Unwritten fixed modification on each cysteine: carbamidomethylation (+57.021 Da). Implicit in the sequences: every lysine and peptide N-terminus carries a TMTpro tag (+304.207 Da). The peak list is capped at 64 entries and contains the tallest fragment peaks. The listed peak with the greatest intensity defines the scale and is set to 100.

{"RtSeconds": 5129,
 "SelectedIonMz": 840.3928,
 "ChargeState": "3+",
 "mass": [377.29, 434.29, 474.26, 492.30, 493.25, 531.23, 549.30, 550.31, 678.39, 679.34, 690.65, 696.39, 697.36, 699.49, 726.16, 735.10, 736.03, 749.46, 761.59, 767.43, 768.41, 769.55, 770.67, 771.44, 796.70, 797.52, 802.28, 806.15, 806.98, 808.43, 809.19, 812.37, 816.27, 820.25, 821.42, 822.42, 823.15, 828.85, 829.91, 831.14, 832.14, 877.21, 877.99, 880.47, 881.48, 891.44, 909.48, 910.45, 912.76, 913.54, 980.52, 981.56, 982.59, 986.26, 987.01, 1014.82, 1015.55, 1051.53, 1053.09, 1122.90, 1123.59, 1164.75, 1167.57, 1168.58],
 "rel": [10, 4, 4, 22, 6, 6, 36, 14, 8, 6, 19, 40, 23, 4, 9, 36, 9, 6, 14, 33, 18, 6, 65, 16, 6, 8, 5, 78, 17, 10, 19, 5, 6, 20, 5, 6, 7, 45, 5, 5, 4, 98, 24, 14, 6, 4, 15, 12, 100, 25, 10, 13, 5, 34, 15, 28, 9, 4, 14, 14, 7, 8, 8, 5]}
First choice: ESGCAATGETEAAAAAAFGDTTR [near certain, 99%]
Formula: C96[13C]7H164N28[15N]2O41S
Mass error: -0.0 ppm
Neutral mass: 2518.157 Da
Matched peaks: 377.29: y3, 434.29: b1, 474.26: y4-H2O, 492.30: y4, 531.23: y5-H2O, 549.30: y5, 550.31: y5 isotope, 678.39: y6-H2O, 696.39: y6, 697.36: y6 isotope, 699.49: b11^2, 735.10: b12^2, 749.46: y7-H2O, 767.43: y7, 768.41: y7 isotope, 770.67: b13^2, 806.15: b14^2, 877.21: b16^2, 880.47: b6, 881.48: b6 isotope, 909.48: y9, 912.76: b17^2, 980.52: y10, 981.56: b7, 982.59: b7 isotope, 986.26: b18^2, 1014.82: b19^2, 1051.53: y11, 1122.90: b21^2, 1167.57: b9, 1168.58: b9 isotope

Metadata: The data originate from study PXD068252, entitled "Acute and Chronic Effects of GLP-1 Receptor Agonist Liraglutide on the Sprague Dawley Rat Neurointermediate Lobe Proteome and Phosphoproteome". Material from Rattus norvegicus was analysed. The sample: material: neurointermediate lobe of pituitary; strain: Sprague Dawley; fraction: 10. The proteins underwent trypsin digestion. Acquired on Orbitrap Fusion Lumos with CID. Fragments were measured at unit resolution, so match them within 0.5 m/z.